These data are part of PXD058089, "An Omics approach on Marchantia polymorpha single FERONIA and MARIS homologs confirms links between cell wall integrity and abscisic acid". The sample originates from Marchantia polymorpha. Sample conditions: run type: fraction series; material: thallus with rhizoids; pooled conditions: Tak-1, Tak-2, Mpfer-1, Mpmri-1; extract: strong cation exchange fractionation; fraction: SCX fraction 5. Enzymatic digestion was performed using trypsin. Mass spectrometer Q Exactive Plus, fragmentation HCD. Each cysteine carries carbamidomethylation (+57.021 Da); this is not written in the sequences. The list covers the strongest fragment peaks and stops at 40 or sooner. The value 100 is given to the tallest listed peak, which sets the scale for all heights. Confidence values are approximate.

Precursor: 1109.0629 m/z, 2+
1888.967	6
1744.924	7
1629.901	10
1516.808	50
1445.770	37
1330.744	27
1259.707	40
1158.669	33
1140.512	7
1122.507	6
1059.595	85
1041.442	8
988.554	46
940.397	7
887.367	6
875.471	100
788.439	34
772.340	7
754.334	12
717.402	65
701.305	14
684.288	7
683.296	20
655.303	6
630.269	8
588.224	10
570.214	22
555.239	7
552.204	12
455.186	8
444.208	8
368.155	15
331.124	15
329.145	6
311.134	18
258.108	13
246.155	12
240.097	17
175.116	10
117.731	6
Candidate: EQAGSDIADATVAISAPNFIAR (99%)
Chemical formula: C95H153N27O34 | Mass error: +1.8 ppm | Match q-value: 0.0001 | Protein's organism: Marchantia polymorpha
Peak identities: y1 175.116 | y2 246.155 | y6 717.402 | y7 788.439 | y8 875.471 | y9 988.554 | y10 1059.595 | y11 1158.669 | y12 1259.707 | y13 1330.744 | y14 1445.770 | y15 1516.808 | y16 1629.901 | y17 1744.924 | y19 1888.967 | b2 258.108 | b3 329.145 | b6 588.224 | b7 701.305 | b8 772.340 | b9 887.367 | b2-H2O 240.097 | b3-H2O 311.134 | b4-H2O 368.155 | b5-H2O 455.186 | b6-H2O 570.214 | b7-H2O 683.296 | b7-NH3 684.288 | b8-H2O 754.334 | b10-H2O 940.397 | b11-H2O 1041.442 | b12-H2O 1140.512 | internal-AGSD 331.124